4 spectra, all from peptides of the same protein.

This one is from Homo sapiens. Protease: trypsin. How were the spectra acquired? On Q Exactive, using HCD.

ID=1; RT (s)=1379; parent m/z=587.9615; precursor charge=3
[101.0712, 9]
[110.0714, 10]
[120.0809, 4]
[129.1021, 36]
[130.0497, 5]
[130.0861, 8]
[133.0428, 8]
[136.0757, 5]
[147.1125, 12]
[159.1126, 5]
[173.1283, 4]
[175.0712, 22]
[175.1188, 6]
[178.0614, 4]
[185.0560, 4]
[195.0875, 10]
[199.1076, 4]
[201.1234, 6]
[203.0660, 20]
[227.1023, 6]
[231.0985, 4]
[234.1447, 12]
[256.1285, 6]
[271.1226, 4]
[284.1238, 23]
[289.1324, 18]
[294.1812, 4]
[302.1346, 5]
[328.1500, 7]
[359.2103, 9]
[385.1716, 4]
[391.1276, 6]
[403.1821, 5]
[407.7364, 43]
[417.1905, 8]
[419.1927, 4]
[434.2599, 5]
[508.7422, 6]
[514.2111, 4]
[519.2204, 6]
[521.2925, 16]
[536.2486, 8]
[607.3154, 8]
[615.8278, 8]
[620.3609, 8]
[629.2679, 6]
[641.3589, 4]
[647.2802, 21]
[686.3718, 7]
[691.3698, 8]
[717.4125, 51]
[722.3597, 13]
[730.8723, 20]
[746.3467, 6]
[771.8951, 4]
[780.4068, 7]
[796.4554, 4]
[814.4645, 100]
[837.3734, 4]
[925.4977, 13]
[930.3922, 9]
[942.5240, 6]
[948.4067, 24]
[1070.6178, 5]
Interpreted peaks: 147.11 is y1, 234.14 is y2, 434.26 is y4, 521.29 is y5, 620.36 is y6, 717.41 is y7, 359.21 is y7++, 814.46 is y8, 407.74 is y8++, 942.52 is y9, 1070.62 is y10, 615.83 is y11++, 730.87 is y13++, 780.41 is y14++, 203.07 is b2, 302.13 is b3, 403.18 is b4, 948.41 is b8, 129.10 is y1-H2O, 130.09 is y1-NH3, 796.46 is y8-H2O, 925.50 is y9-NH3, 607.32 is y11-NH3++, 722.36 is y13-NH3++, 771.90 is y14-NH3++, 185.06 is b2-H2O, 284.12 is b3-H2O, 385.17 is b4-H2O, 514.21 is b5-H2O, 930.39 is b8-H2O, 175.07 is a2, 173.13 is internal VT-CO, 201.12 is internal VT, 231.10 is internal TE, 289.13 is internal C[Carbamidomethyl]K, 294.18 is internal PPV, 391.13 is internal TEC[Carbamidomethyl], 417.19 is internal C[Carbamidomethyl]KQ, 519.22 is internal TEC[Carbamidomethyl]K, 101.07 is immonium Q, 133.04 is immonium C(cam)
Best hit: DSVTEC[Carbamidomethyl]KQPPVSSLSK
Confidence in the match: 99%

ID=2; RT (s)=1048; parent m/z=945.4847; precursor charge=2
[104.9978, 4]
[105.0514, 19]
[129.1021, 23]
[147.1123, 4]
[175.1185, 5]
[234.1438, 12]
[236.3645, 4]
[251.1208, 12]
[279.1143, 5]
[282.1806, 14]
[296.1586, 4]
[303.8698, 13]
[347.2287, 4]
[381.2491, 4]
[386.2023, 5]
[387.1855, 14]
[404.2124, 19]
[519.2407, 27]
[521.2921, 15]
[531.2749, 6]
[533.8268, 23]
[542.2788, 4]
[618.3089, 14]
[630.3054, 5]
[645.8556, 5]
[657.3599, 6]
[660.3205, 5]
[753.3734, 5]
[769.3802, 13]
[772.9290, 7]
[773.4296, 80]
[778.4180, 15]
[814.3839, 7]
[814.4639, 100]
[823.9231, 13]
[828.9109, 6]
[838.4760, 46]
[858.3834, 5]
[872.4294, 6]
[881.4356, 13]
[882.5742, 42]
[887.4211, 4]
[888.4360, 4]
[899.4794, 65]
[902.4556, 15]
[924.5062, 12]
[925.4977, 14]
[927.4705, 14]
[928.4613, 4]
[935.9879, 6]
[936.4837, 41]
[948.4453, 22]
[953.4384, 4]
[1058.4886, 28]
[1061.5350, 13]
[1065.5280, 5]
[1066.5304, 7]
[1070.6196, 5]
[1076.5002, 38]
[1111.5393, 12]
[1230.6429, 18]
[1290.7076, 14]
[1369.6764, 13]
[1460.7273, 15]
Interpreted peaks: 147.11 is y1, 234.14 is y2, 347.23 is y3, 521.29 is y5, 814.46 is y8, 1070.62 is y10, 1230.64 is y11, 1460.73 is y13, 823.92 is y15++, 881.44 is y16++, 531.27 is b5, 660.32 is b6, 948.45 is b8, 1076.50 is b9, 1369.68 is b12, 828.91 is b15++, 872.43 is b16++, 129.10 is y1-H2O, 924.51 is y9-H2O, 925.50 is y9-NH3, 1058.49 is b9-H2O, 936.48 is precursor-H2O++
Best hit: KDSVTEC[Carbamidomethyl]KQPPVSSLSK
Confidence in the match: 99%

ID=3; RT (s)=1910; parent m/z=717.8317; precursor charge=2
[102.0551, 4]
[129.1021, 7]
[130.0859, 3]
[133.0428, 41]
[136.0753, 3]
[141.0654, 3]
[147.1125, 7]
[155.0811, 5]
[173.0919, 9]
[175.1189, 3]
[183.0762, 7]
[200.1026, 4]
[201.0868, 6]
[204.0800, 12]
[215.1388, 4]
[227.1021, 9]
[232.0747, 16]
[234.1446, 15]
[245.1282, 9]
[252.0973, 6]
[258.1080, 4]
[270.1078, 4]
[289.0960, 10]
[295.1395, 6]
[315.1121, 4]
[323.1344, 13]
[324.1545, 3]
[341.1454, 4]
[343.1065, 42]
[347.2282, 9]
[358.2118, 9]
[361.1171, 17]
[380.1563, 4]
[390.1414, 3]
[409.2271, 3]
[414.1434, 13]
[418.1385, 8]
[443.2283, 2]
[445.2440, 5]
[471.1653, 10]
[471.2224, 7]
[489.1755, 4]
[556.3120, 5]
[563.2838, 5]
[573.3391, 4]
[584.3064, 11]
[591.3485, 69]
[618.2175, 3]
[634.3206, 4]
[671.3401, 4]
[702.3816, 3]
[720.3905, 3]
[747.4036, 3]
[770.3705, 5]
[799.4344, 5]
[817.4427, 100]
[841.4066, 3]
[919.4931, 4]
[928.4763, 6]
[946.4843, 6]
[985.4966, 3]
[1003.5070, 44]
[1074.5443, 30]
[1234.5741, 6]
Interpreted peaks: 147.11 is y1, 234.14 is y2, 347.23 is y3, 591.35 is y5, 720.39 is y6, 817.44 is y7, 409.23 is y7++, 946.48 is y8, 1003.51 is y9, 1074.54 is y10, 1234.57 is y11, 201.09 is b2, 361.12 is b3, 489.18 is b5, 618.22 is b6, 129.10 is y1-H2O, 130.09 is y1-NH3, 573.34 is y5-H2O, 702.38 is y6-H2O, 799.43 is y7-H2O, 928.48 is y8-H2O, 985.50 is y9-H2O, 183.08 is b2-H2O, 343.11 is b3-H2O, 414.14 is b4-H2O, 471.17 is b5-H2O, 102.06 is a1, 173.09 is a2, 204.08 is internal AC[Carbamidomethyl]-CO, 227.10 is internal EP, 232.07 is internal AC[Carbamidomethyl], 245.13 is internal PF, 258.11 is internal AGE, 289.10 is internal C[Carbamidomethyl]AG, 324.15 is internal PEP, 358.21 is internal PFL, 418.14 is internal C[Carbamidomethyl]AGE, 445.24 is internal PFLS, 471.22 is internal PEPF, 584.31 is internal PEPFL, 671.34 is internal PEPFLS, 133.04 is immonium C(cam)
Best hit: EAC[Carbamidomethyl]AGEPEPFLSK
Confidence in the match: 99%

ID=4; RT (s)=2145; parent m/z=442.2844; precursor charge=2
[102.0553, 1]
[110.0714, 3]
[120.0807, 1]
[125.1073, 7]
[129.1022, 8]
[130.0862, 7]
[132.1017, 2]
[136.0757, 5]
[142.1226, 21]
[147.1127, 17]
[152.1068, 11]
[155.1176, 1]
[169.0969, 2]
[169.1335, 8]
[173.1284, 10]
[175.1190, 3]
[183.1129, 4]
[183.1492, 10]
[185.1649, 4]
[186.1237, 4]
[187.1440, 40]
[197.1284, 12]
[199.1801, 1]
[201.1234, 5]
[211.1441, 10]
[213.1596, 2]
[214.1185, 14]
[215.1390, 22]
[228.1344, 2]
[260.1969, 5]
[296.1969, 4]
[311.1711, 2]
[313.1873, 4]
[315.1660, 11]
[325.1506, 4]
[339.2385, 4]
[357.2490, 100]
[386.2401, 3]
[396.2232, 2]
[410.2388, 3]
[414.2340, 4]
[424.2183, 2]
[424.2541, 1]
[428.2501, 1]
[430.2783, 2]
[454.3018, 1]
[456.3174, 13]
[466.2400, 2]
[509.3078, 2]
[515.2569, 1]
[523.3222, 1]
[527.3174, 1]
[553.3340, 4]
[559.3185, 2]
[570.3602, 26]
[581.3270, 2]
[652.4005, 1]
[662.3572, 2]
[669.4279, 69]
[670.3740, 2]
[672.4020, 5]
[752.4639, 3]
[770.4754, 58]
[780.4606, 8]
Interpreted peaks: 147.11 is y1, 260.20 is y2, 357.25 is y3, 456.32 is y4, 570.36 is y5, 669.43 is y6, 770.48 is y7, 215.14 is b2, 428.25 is b4, 527.32 is b5, 129.10 is y1-H2O, 130.09 is y1-NH3, 339.24 is y3-H2O, 553.33 is y5-NH3, 652.40 is y6-NH3, 752.46 is y7-H2O, 197.13 is b2-H2O, 296.20 is b3-H2O, 410.24 is b4-H2O, 509.31 is b5-H2O, 187.14 is a2, 173.13 is internal TV-CO, 183.11 is internal TV-H2O, 183.15 is internal PI-CO, 186.12 is internal VN-CO, 201.12 is internal TV, 211.14 is internal PI, 214.12 is internal VN, 311.17 is internal NVP, 313.19 is internal VNV, 315.17 is internal TVN, 414.23 is internal TVNV, 424.25 is internal NVPI
Best hit: LTVNVPIK
Confidence in the match: 99%

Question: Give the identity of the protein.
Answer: A-kinase anchor protein SPHKAP (SPHKAP, Q2M3C7).